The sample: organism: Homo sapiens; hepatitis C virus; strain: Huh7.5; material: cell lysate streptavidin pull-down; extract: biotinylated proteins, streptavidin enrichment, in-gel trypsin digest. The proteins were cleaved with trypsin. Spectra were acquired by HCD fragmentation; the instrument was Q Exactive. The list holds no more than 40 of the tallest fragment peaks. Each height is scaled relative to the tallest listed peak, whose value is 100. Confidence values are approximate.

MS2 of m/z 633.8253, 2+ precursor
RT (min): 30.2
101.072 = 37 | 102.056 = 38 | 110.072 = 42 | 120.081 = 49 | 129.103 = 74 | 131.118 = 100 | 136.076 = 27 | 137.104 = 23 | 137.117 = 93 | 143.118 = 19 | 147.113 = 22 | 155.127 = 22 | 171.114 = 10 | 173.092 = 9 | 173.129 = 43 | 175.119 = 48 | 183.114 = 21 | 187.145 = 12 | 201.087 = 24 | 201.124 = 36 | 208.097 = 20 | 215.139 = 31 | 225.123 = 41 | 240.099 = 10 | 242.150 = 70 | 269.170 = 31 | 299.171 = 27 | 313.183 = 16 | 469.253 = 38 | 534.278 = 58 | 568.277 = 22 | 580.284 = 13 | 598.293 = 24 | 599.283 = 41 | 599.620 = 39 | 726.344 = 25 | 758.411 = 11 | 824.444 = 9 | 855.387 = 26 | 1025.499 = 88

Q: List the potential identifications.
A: LQGLEQEAENK[Label:13C(6)15N(2)] (confidence 0.99)

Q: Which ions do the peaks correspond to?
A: 155.127: y1, 269.170: y2, 469.253: y4, 598.293: y5, 726.344: y6, 855.387: y7, 1025.499: y9, 242.150: b2, 299.171: b3, 137.117: y1-H2O, 580.284: y5-H2O, 568.277: y10-H2O²⁺, 225.123: b2-NH3, 101.072: imm(Q), 102.056: imm(E)

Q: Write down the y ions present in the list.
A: y1, y2, y4, y5, y6, y7 and y9.